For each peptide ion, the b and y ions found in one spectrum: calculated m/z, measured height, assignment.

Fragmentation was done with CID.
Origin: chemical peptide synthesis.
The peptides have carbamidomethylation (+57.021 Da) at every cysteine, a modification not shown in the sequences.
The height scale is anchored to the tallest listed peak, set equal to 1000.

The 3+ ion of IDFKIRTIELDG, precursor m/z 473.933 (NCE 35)
(191.066, 120) y2
(229.118, 80) b2
(304.150, 30) y3
(376.187, 10) b3
(387.237, 20) b6^2
(433.193, 40) y4
(437.761, 10) b7^2
(458.759, 20) y8^2
(494.303, 240) b8^2
(558.824, 330) b9^2
(596.340, 120) y10^2
(615.366, 680) b10^2
(653.854, 70) y11^2
(672.880, 1000) b11^2

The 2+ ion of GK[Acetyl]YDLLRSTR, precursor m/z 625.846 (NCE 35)
(228.134, 130) b2
(276.167, 40) y2
(316.696, 10) y5^2
(363.199, 120) y3
(373.238, 1000) y6^2
(391.198, 50) b3
(430.751, 60) y7^2
(488.267, 30) b8^2
(506.225, 50) b4
(512.283, 80) y8^2
(519.300, 30) y4
(538.790, 20) b9^2
(597.336, 90) y9^2
(619.309, 20) b5
(632.384, 10) y5
(732.393, 30) b6
(745.468, 110) y6
(860.495, 30) y7
(888.494, 110) b7
(975.526, 40) b8
(1023.558, 20) y8
(1076.573, 150) b9

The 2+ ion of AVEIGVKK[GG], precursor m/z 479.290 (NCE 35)
(171.113, 250) b2
(261.156, 160) y1
(300.155, 400) b3
(349.216, 10) b7^2
(389.251, 210) y2
(394.237, 240) y6^2
(413.239, 390) b4
(443.771, 110) y7^2
(470.261, 950) b5
(488.319, 180) y3
(545.341, 1000) y4
(569.329, 180) b6
(658.425, 570) y5
(697.424, 90) b7
(787.467, 500) y6

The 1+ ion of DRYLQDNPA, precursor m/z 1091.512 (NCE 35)
(548.283, 20) b4
(676.341, 190) b5
(791.368, 1000) b6
(905.411, 140) b7
(976.485, 590) y8
(1002.464, 30) b8

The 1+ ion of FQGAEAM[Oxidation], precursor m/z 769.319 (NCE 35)
(237.090, 80) y2
(276.134, 120) b2
(333.156, 60) b3
(366.133, 120) y3
(404.193, 130) b4
(437.170, 110) y4
(494.192, 750) y5
(533.235, 770) b5
(604.273, 1000) b6
(622.250, 150) y6

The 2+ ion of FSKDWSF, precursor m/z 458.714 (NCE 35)
(166.086, 580) y1
(235.108, 260) b2
(253.118, 260) y2
(363.203, 60) b3
(376.174, 160) b6^2
(439.198, 80) y3
(478.230, 90) b4
(554.225, 20) y4
(664.309, 280) b5
(682.320, 640) y5
(751.341, 1000) b6
(769.352, 420) y6